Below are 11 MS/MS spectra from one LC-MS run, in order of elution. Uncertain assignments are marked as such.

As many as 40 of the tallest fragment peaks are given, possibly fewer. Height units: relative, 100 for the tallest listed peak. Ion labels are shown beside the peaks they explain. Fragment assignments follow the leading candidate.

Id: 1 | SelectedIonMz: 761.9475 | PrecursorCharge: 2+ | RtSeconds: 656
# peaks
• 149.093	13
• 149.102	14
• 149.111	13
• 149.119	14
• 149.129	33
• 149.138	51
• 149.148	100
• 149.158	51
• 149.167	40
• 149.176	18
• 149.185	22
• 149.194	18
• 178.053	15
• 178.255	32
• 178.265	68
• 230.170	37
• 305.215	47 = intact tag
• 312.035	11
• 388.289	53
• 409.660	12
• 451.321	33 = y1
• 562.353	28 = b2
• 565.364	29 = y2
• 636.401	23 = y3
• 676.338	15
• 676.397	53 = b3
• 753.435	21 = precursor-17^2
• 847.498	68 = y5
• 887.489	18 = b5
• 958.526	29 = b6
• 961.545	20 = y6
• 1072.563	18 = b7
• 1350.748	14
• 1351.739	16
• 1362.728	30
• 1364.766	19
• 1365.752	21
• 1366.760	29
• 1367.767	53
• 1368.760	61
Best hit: K[+304.2071]ENPNANK[+304.2071] [0.60]; or [+304.2071]-KENPNANK[+304.2071] [0.05]
Same sequence; the site is what is uncertain.

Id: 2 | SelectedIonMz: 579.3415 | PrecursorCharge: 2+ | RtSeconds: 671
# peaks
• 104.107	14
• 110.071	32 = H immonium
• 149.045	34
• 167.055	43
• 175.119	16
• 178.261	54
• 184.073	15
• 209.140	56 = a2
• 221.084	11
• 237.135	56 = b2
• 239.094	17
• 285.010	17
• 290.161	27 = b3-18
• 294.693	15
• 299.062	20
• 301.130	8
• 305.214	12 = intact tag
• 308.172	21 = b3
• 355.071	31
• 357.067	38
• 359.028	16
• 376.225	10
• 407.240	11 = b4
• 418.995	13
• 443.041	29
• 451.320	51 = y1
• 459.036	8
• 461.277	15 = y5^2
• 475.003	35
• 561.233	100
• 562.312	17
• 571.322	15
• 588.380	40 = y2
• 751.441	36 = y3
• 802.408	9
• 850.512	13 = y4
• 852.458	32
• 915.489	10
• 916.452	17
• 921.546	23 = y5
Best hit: HVAVYHK[+304.2071] [0.99]

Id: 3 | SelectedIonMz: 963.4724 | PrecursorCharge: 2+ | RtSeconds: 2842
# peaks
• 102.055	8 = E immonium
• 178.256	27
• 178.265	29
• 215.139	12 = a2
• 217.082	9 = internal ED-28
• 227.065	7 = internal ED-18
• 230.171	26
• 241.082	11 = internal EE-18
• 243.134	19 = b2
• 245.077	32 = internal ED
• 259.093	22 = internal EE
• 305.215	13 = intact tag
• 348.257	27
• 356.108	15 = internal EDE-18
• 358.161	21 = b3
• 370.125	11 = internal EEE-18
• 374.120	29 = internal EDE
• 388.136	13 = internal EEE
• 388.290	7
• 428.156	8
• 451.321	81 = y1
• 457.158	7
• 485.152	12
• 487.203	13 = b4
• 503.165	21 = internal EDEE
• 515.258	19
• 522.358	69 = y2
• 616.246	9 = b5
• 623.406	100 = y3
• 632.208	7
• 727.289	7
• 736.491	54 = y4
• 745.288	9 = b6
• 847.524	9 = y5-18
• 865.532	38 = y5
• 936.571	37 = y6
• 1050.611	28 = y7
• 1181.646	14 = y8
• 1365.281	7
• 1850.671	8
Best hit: LEDEEEMNAELTAK[+304.2071] [0.99]

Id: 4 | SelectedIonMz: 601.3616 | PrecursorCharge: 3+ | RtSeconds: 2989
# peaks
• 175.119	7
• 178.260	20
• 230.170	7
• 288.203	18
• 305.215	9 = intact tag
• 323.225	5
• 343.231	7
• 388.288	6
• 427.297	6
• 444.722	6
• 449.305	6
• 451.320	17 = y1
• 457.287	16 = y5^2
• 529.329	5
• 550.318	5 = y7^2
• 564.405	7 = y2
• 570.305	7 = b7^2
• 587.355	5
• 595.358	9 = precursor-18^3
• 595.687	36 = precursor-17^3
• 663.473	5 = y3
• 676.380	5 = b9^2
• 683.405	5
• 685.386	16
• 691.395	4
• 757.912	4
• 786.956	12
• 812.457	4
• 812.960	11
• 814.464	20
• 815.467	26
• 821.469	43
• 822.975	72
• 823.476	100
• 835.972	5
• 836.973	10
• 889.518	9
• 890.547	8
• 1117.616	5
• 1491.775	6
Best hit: [+304.2071]-IREGEVEVLK[+304.2071], carrying a sodium ion in place of a proton (+21.982 Da) at an undetermined site [0.65]

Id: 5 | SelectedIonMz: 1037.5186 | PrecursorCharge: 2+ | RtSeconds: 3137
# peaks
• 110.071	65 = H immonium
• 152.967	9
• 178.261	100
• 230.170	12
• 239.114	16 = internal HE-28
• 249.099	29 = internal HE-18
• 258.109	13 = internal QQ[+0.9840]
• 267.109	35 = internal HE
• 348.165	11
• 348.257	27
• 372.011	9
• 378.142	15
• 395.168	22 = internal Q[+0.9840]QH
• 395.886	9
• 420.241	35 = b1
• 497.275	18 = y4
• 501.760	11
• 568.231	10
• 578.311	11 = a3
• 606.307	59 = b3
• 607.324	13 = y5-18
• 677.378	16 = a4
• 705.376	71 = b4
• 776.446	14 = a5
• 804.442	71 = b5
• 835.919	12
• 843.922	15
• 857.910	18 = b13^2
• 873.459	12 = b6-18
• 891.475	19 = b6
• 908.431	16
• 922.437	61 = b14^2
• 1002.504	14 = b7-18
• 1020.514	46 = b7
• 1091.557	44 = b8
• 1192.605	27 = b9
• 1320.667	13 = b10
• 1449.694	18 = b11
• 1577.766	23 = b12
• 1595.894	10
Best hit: [+304.2071]-DGEVVSEATQQ[+0.9840]QHEVL [0.95]

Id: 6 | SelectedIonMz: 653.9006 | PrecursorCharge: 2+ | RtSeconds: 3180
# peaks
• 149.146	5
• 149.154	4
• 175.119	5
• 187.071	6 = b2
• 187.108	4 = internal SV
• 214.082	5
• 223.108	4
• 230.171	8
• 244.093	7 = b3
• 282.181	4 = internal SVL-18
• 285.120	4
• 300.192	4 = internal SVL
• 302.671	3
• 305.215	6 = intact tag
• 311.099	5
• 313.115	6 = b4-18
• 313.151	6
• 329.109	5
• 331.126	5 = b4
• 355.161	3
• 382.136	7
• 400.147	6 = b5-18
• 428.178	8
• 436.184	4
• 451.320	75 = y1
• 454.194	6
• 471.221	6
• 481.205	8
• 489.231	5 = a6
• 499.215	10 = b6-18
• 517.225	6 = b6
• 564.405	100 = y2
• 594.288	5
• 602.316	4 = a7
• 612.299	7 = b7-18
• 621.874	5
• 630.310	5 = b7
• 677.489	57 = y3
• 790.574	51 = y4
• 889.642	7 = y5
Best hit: ADGSSVLIIK[+304.2071] [0.99]

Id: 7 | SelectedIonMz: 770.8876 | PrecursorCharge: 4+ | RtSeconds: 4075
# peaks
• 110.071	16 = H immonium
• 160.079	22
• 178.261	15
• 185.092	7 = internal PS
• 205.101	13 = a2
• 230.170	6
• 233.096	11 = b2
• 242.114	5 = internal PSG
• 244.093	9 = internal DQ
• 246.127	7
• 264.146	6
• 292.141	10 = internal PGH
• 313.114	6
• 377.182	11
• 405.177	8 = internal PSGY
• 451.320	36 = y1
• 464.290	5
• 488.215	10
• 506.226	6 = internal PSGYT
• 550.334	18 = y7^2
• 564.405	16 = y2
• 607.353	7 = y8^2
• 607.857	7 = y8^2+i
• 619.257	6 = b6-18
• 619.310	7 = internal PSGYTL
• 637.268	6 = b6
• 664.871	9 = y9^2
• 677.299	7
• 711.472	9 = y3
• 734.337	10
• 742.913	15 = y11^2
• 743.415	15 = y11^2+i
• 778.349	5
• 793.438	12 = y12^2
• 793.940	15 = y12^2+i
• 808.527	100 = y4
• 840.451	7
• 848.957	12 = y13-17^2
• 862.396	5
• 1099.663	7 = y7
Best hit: MTPSGYTLDQC[+57.0215]IQTGVDNPGHPFIK[+304.2071] [0.90]

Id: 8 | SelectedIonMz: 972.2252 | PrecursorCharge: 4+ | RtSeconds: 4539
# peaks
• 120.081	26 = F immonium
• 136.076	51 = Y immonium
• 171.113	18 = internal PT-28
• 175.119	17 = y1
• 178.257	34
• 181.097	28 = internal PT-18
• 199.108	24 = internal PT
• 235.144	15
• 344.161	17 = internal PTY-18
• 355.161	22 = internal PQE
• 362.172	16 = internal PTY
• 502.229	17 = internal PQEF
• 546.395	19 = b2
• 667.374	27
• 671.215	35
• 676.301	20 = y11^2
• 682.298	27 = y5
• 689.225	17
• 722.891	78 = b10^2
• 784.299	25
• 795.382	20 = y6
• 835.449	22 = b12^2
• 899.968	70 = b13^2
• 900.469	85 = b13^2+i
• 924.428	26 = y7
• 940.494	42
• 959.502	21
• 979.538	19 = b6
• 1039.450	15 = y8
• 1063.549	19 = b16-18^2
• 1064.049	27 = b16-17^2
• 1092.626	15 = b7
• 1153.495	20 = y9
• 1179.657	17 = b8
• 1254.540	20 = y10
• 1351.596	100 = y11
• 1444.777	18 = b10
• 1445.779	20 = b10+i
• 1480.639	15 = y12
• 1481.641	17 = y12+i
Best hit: [+304.2071]-KLC[+57.0215]MAALSHQPQEFPTYVEPTNDEIC[+57.0215]EAFR [0.60]; or K[+304.2071]LC[+57.0215]MAALSHQPQEFPTYVEPTNDEIC[+57.0215]EAFR [0.40]
Same sequence; the site is what is uncertain.

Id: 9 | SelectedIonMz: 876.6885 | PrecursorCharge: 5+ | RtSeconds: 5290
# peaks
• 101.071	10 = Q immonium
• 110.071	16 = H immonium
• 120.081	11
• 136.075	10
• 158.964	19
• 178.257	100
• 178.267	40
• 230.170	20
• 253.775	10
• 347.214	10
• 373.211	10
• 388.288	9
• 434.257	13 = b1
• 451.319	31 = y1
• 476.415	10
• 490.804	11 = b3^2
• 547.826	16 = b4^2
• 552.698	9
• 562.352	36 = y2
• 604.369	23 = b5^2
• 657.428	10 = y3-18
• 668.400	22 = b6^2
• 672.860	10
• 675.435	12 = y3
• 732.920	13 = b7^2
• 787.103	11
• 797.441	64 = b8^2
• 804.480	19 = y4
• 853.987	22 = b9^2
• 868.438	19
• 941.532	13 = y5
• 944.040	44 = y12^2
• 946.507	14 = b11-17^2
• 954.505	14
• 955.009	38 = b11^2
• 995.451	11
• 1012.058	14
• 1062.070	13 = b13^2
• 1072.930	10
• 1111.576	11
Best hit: [+304.2071]-ENK[+304.2071]NLQEEISDLTEQLGEGGK[+304.2071]NVHELE[-18.0106]K[+304.2071] [0.90]

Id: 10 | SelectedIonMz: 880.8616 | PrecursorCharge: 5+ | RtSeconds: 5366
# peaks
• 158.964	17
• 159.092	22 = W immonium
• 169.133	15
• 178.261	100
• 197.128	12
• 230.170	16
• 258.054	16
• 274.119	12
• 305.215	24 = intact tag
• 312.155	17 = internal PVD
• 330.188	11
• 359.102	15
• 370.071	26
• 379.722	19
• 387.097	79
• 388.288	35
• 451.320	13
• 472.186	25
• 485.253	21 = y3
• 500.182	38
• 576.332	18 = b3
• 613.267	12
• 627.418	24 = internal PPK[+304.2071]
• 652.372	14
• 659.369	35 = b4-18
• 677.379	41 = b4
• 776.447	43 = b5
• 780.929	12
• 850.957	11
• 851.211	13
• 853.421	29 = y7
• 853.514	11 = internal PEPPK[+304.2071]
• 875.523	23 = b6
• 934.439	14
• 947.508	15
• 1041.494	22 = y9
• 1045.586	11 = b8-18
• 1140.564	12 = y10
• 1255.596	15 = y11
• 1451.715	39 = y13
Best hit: [+304.2071]-EAATVVSTPEPPK[+304.2071]PPPQEQWAVPVDVTSPVGDFYR with an M+1 precursor [0.35]; or [+304.2071]-EAATVVSTPEPPK[+304.2071]PPPQEQ[+0.9840]WAVPVDVTSPVGDFYR [0.25]; or [+304.2071]-EAATVVSTPEPPK[+304.2071]PPPQ[+0.9840]EQWAVPVDVTSPVGDFYR [0.25]
Deamidation and a 13C precursor both add about 1 Da.

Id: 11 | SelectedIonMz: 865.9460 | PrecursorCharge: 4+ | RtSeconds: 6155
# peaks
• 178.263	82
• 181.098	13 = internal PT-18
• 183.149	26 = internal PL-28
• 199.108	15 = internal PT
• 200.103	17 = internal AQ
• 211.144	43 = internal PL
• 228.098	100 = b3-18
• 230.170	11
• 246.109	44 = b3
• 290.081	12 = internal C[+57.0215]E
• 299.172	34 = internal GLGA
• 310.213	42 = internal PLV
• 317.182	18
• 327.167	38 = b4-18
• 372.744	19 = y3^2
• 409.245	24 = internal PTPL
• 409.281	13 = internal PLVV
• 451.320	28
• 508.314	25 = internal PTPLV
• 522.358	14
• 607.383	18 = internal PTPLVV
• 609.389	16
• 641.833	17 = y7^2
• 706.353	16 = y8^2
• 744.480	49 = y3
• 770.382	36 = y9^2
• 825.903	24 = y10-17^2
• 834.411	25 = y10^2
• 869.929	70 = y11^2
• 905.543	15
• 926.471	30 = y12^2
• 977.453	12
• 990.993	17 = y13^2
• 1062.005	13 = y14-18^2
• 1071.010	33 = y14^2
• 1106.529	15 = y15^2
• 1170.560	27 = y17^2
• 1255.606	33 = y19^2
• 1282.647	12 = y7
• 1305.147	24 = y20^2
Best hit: SGTVPTPLVVGLGAAC[+57.0215]ELAQQEMEYDHK[+304.2071]R [0.99]

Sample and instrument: Species sampled: Mus musculus. Recorded for this sample: material: heart. Proteins were cut into peptides with trypsin. How were the spectra acquired? On Orbitrap Fusion Lumos, using HCD.